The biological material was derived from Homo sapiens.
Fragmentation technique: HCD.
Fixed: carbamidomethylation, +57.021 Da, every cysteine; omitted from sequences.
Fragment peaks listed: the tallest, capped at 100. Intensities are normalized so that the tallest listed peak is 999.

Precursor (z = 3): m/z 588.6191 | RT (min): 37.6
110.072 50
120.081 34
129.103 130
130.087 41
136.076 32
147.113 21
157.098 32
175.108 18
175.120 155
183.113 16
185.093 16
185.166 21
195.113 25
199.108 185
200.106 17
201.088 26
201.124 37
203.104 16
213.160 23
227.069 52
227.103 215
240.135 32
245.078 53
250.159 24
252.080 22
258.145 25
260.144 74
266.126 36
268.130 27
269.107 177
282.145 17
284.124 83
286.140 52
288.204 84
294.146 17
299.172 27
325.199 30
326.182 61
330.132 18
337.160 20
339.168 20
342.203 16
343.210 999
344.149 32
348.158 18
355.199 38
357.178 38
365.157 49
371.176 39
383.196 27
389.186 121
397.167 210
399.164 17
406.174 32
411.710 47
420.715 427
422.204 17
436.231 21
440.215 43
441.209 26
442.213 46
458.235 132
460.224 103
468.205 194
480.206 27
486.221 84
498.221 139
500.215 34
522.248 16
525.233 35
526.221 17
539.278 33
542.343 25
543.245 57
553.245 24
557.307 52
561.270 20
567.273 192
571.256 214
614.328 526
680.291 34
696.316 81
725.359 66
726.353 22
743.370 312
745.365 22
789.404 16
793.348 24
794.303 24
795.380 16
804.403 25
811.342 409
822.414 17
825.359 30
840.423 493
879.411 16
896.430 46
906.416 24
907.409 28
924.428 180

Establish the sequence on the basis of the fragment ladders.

Precursor m/z = 588.6191, charge = 3+, neutral mass = 1762.835 Da.

Beginning at water plus a proton (19.018), read the y ions from the C-terminus:
y1 175.120: +156.102 = R
y3 343.210: +168.090 = a gap that fits A + P (order open)
y4 458.235: +115.025 = D
y5 557.307: +99.072 = V
y6 614.328: +57.021 = G
y7 743.370: +129.042 = E
y8 840.423: +97.053 = P
Subtracting the last y ion from MH+: 923.42 = residues not identified by this step

b ions in order from the N-terminus, measured from a proton (1.007):
b2 269.107: +268.100 = a gap that fits H + M (order open)
b3 397.167: +128.060 = Q
b4 468.205: +71.038 = A
b5 567.273: +99.068 = V
b6 696.316: +129.043 = E
b7 811.342: +115.026 = D
b8 924.428: +113.086 = L/I

So far the sequence reads (268.100 Da)QAVEDLPEGVD(168.090 Da)R, with masses in place of the unread parts. Mass does not tell L from I, so L stands for either.

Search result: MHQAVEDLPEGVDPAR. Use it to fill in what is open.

- MH: calculated 268.099, observed 268.100
- PA: calculated 168.090, observed 168.090
Its calculated mass is 1762.831 Da, and the precursor gives 1762.835.

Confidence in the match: almost certain, 99%
Identified fragments: 175.120 [y1] | 343.210 [y3] | 458.235 [y4] | 557.307 [y5] | 614.328 [y6] | 743.370 [y7] | 840.423 [y8] | 420.715 [y8^2+] | 269.107 [b2] | 397.167 [b3] | 468.205 [b4] | 567.273 [b5] | 696.316 [b6] | 811.342 [b7] | 406.174 [b7^2+] | 924.428 [b8] | 325.199 [y3-H2O] | 326.182 [y3-NH3] | 441.209 [y4-NH3] | 725.359 [y7-H2O] | 822.414 [y8-H2O] | 411.710 [y8-H2O^2+] | 906.416 [b8-H2O] | 907.409 [b8-NH3] | 539.278 [a5] | 896.430 [a8] | 129.103 [internal GV-CO] | 157.098 [internal GV] | 199.108 [internal PE-CO] | 227.069 [internal ED-H2O] | 227.103 [internal PE] | 245.078 [internal ED] | 266.126 [internal HQ] | 268.130 [internal EGV-H2O] | 284.124 [internal PEG] | 286.140 [internal EGV] | 299.172 [internal QAV] | 337.160 [internal HQA] | 344.149 [internal VED] | 383.196 [internal PEGV] | 436.231 [internal HQAV] | 498.221 [internal PEGVD] | 110.072 [immonium H]